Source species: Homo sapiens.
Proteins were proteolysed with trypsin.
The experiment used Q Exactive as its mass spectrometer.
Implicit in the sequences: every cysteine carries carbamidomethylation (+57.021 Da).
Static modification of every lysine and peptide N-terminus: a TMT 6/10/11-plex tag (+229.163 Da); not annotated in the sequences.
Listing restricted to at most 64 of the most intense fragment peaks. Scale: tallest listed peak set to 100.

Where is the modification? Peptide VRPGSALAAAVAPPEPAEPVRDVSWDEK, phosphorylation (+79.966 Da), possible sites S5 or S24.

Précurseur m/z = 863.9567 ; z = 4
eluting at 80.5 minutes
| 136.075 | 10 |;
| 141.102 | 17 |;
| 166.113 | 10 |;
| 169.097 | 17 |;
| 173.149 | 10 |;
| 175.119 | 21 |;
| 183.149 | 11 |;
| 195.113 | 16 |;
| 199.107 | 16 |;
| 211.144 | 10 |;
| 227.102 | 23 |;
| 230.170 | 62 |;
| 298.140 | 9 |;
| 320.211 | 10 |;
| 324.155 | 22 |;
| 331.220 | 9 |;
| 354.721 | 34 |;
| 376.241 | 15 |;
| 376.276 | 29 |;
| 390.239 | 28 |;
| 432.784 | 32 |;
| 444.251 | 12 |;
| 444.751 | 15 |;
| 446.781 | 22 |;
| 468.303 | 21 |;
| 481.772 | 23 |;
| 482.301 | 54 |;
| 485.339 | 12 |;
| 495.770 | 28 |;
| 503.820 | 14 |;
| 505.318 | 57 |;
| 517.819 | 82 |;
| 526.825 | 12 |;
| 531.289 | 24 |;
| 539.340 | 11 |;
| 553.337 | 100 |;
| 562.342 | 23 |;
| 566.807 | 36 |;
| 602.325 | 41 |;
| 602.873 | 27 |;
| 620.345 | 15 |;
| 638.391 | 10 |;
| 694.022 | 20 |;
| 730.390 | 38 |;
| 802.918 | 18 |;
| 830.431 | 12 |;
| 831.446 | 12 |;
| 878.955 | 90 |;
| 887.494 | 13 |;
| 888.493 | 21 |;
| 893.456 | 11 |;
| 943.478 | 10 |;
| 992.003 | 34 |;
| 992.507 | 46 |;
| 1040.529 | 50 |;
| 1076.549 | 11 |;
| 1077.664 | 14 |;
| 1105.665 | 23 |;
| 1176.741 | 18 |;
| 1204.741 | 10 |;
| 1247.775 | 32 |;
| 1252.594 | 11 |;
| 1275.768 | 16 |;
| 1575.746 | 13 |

Agreement with y10++ at 730.390, y13++ at 878.955 and y16++ at 1040.529 is found for S5 but not for S24. The site is S5: VRPGS(+79.97)ALAAAVAPPEPAEPVRDVSWDEK.

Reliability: very high
What each peak is: 376.276 (y1); 505.318 (y2); 620.345 (y3); 893.456 (y5); 730.390 (y10++); 830.431 (y12++); 878.955 (y13++); 943.478 (y14++); 992.003 (y15++); 1040.529 (y16++); 694.022 (y16+++); 485.339 (b2); 320.211 (b4++); 495.770 (b7++); 531.289 (b8++); 566.807 (b9++); 602.325 (b10++); 354.721 (b5-H3PO4++); 390.239 (b6-H3PO4++); 446.781 (b7-H3PO4++); 482.301 (b8-H3PO4++); 517.819 (b9-H3PO4++); 1105.665 (b10-H3PO4); 553.337 (b10-H3PO4++); 1204.741 (b11-H3PO4); 602.873 (b11-H3PO4++); 1275.768 (b12-H3PO4); 638.391 (b12-H3PO4++); 141.102 (int. AP-CO); 169.097 (int. AP); 195.113 (int. PP); 199.107 (int. PE-CO); 227.102 (int. PE); 298.140 (int. EPA); 324.155 (int. PPE); 230.170 (whole tag); 992.507 (y15++ M+1)